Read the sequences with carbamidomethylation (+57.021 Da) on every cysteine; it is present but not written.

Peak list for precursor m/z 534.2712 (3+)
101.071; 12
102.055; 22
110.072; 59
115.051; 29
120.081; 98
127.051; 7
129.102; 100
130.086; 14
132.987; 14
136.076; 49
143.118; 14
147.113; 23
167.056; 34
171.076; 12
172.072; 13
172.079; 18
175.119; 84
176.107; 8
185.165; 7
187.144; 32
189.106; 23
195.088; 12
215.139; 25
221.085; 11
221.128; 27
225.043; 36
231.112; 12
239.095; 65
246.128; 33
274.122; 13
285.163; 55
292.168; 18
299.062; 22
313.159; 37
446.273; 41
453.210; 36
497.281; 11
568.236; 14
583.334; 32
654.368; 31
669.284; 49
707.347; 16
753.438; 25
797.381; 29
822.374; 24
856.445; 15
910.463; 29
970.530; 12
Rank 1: GGNTFTILKTDYDR - 99%
Mods: none | Calculated monoisotopic mass: 1599.7893 Da | Error: +1.6 ppm | Cleavages seen: 7 of 13 | Specificity: one end was not made by the enzyme | Residues whose order the peaks leave open: N3-I7, Y12-D13
Fragment matches:
| m/z | ion |
|---|---|
| 115.051 | b2 |
| 120.081 | F immonium |
| 136.076 | Y immonium |
| 175.119 | y1 |
| 453.210 | y3 |
| 568.236 | y4 |
| 669.284 | y5 |
| 797.381 | y6 |
| 910.463 | y7 |

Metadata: The sample was sourced from Rattus norvegicus. Sample conditions: method: nanoLC-MS/MS, data-dependent acquisition, label-free. Digestion was done with trypsin.